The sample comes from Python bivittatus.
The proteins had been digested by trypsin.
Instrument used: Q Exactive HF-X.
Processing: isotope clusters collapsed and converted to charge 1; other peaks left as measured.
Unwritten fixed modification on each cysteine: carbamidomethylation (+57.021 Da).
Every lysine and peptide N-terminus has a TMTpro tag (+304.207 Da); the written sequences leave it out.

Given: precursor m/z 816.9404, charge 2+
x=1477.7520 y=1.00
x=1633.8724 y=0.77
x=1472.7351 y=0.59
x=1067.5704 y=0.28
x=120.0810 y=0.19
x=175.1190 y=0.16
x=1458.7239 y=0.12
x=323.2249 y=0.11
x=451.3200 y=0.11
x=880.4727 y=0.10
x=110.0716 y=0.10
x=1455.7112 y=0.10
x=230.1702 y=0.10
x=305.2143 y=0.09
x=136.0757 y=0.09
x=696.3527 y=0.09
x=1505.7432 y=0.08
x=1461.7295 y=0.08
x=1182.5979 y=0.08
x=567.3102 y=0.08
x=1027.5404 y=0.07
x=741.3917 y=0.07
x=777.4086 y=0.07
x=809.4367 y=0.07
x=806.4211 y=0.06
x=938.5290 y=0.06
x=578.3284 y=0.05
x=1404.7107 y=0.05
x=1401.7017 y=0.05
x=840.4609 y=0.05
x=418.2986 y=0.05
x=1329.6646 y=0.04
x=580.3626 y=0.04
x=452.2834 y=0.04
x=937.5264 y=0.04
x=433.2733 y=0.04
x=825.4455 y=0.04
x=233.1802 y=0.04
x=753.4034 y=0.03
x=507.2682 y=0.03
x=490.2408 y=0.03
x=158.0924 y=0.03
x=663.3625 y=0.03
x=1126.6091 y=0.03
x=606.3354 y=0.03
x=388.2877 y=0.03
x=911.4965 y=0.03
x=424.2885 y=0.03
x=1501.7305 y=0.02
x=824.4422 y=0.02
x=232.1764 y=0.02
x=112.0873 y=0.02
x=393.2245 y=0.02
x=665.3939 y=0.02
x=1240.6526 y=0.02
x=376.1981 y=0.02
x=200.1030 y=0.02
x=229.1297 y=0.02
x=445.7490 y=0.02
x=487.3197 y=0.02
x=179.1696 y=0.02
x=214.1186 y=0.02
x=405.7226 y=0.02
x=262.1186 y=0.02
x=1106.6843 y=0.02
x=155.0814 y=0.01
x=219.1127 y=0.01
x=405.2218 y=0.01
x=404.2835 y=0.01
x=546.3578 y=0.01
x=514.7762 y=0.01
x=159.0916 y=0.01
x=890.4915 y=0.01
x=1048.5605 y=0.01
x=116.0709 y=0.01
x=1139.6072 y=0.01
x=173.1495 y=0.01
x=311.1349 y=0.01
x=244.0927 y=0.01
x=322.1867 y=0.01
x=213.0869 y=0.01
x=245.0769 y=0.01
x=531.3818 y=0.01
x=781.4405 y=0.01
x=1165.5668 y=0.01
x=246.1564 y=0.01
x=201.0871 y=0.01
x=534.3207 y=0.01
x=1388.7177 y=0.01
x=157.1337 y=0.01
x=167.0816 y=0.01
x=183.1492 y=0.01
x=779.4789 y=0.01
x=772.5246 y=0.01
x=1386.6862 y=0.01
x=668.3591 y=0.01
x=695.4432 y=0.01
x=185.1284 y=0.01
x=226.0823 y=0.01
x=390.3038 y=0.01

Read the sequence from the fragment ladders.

The precursor ion (m/z 816.9404, charge 2+) has a neutral mass of 1631.866 Da.

For the y series, read from the C-terminus and start from water plus a proton (19.018):
y1 175.1190: +156.1012 = R
y2 246.1564: +71.0374 = A
y3 393.2245: +147.0681 = F
y4 507.2682: +114.0437 = N
y5 606.3354: +99.0672 = V
y6 753.4034: +147.0680 = F
y7 824.4422: +71.0388 = A
y8 937.5264: +113.0842 = L/I
Delta (MH+ - last y): 695.35 = residues not identified by this step

b series read N-terminus first; origin at a proton (1.007):
b1 452.2834: +451.2761 = F with the terminal +304.21
b2 567.3102: +115.0268 = D
b3 696.3527: +129.0425 = E
b4 809.4367: +113.0840 = L/I
b5 880.4727: +71.0360 = A
b6 1027.5404: +147.0677 = F
b7 1126.6091: +99.0687 = V
b8 1240.6526: +114.0435 = N
Subtract the last b ion from the whole peptide (MH+, less water): 374.21 = residues not identified by this step

The peptide in the match is FDEIAFVNFAR, at 1631.863 Da by calculation. The masses do not tell L from I, so that choice is not read from the ladders.

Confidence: secure
Peak labels:
120.0810  immonium F
175.1190  y1+
880.4727  b5+
305.2143  tag ion
696.3527  b3+
567.3102  b2+
1027.5404  b6+
809.4367  b4+
452.2834  b1+
937.5264  y8+
753.4034  y6+
507.2682  y4+
490.2408  y4-NH3+
158.0924  y1-NH3+
1126.6091  b7+
606.3354  y5+
424.2885  a1+
824.4422  y7+
112.0873  immonium R-NH3
393.2245  y3+
1240.6526  b8+
376.1981  y3-NH3+
229.1297  y2-NH3+
1048.5605  y9-H2O+
781.4405  a4+
246.1564  y2+
668.3591  a3+